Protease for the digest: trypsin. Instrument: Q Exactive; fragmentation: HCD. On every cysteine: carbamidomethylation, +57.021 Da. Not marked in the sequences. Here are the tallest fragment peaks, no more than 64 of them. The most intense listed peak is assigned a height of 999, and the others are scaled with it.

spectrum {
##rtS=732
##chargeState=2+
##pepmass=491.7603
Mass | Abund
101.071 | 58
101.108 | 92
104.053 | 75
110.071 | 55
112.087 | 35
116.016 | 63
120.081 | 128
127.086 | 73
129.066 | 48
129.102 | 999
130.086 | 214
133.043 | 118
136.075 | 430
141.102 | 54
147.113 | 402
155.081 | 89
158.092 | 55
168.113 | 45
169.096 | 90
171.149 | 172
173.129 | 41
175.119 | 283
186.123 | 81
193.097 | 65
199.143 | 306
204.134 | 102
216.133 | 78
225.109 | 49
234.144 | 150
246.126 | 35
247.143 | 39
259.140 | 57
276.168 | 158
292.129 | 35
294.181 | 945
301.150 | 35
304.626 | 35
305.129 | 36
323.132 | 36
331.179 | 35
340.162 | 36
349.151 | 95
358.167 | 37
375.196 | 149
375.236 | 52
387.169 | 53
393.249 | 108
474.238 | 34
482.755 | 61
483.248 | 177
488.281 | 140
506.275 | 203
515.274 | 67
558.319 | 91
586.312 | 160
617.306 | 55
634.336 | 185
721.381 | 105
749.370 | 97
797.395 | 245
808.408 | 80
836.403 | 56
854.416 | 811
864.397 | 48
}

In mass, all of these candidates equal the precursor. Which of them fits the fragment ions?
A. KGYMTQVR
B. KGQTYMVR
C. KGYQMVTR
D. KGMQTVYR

C = KGYQMVTR. b and y ion matches: 6 for A, 5 for B, 9 for C and 5 for D.

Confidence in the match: 0.99
Interpreted peaks: 175.119 (y1 +R), 276.168 (y2 +T), 375.236 (y3 +V), 506.275 (y4 +M), 634.336 (y5 +Q), 797.395 (y6 +Y), 854.416 (y7 +G), 186.123 (b2 +KG), 808.408 (b7), 158.092 (y1-NH3), 259.140 (y2-NH3), 617.306 (y5-NH3), 836.403 (y7-H2O), 168.113 (b2-H2O), 169.096 (b2-NH3), 331.179 (b3-H2O), 101.108 (a1), 482.755 (prec-H2O^2+), 483.248 (prec-NH3^2+), 349.151 (internal-GYQ), 101.071 (imm(Q)), 104.053 (imm(M)), 112.087 (imm(R-NH3)), 136.075 (imm(Y))